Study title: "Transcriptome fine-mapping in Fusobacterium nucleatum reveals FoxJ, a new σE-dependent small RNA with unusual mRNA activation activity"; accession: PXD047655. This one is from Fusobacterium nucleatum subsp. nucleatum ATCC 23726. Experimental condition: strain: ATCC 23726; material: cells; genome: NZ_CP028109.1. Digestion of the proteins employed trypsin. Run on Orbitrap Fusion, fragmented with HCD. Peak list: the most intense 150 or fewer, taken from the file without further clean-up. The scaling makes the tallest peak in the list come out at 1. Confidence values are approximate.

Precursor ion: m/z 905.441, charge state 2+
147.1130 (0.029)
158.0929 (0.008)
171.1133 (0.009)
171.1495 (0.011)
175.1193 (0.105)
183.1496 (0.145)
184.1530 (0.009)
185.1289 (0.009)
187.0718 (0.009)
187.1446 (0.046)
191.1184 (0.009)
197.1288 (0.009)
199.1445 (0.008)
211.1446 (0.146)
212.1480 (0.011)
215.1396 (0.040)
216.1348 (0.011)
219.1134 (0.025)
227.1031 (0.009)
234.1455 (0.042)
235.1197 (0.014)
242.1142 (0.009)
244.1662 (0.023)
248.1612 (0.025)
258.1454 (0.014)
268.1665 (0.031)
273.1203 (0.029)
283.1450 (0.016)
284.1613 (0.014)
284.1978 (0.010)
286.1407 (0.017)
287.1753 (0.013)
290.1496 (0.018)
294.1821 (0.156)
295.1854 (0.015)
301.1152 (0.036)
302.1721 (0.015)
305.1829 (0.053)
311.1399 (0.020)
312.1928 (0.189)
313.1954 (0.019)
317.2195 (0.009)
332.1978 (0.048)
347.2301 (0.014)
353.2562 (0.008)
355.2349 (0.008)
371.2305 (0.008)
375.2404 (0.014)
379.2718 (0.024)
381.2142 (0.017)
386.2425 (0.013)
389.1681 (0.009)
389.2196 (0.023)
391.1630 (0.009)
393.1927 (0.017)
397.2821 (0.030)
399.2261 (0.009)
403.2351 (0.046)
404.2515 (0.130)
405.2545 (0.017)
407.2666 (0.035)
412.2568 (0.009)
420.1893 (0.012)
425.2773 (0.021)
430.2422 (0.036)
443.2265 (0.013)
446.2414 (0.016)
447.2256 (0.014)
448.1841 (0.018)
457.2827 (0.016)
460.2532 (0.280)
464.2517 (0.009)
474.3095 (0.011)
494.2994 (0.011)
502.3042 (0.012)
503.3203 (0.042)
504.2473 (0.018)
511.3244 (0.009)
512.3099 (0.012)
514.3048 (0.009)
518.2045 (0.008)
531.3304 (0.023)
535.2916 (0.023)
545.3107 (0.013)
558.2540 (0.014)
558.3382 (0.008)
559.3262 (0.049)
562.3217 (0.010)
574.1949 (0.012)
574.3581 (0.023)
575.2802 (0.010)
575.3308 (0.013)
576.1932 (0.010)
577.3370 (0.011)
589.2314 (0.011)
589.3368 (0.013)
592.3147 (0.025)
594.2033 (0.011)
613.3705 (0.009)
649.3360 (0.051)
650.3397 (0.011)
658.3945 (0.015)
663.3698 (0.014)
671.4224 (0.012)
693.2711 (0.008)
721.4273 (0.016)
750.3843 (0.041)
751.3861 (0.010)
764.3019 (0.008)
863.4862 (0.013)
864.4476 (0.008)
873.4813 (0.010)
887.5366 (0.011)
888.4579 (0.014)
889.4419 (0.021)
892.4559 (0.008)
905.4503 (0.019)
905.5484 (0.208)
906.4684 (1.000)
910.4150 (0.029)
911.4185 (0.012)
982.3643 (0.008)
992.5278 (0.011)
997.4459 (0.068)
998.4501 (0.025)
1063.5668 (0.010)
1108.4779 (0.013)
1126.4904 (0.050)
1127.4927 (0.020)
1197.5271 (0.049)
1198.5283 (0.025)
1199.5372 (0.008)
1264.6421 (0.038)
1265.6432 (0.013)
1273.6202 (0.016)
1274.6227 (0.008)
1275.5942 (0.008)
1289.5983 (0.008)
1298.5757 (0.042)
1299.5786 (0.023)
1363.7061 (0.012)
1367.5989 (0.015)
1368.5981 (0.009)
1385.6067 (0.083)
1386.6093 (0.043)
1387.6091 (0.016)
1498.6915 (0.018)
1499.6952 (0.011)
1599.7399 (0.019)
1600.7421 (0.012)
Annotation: 147.1130 -> y1; 234.1455 -> y2; 305.1829 -> y3; 404.2515 -> y4; 535.2916 -> y5; 592.3147 -> y6; 649.3360 -> y7; 750.3843 -> y8; 910.4150 -> y9; 997.4459 -> y10; 1126.4904 -> y11; 1197.5271 -> y12; 1298.5757 -> y13; 1385.6067 -> y14; 1498.6915 -> y15; 1599.7399 -> y16; 211.1446 -> b2; 312.1928 -> b3; 425.2773 -> b4; 512.3099 -> b5; 1275.5942 -> b13; 216.1348 -> y2-H2O; 287.1753 -> y3-H2O; 386.2425 -> y4-H2O; 1108.4779 -> y11-H2O; 1367.5989 -> y14-H2O; 294.1821 -> b3-H2O; 407.2666 -> b4-H2O; 494.2994 -> b5-H2O; 183.1496 -> a2; 284.1978 -> a3; 397.2821 -> a4; 171.1133 -> internal VA; 187.1446 -> internal LT-CO; 197.1288 -> internal LT-H2O; 215.1396 -> internal LT; 258.1454 -> internal VAS; 284.1613 -> internal TIS-H2O; 302.1721 -> internal TIS; 389.1681 -> internal STAE; 184.1530 -> a2 13C; 212.1480 -> b2 13C; 295.1854 -> b3-H2O 13C; 313.1954 -> b3 13C; 405.2545 -> y4 13C; 650.3397 -> y7 13C; 751.3861 -> y8 13C; 911.4185 -> y9 13C; 998.4501 -> y10 13C; 1127.4927 -> y11 13C; 1198.5283 -> y12 13C; 1199.5372 -> y12 13C2; 1299.5786 -> y13 13C; 1368.5981 -> y14-H2O 13C; 1386.6093 -> y14 13C; 1387.6091 -> y14 13C2; 1499.6952 -> y15 13C; 1600.7421 -> y16 13C
Ranked matches:
- PLTISTAESC[+57.0215]TGGMVASK - almost certain
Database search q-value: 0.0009; Precursor neutral mass: 1808.867 Da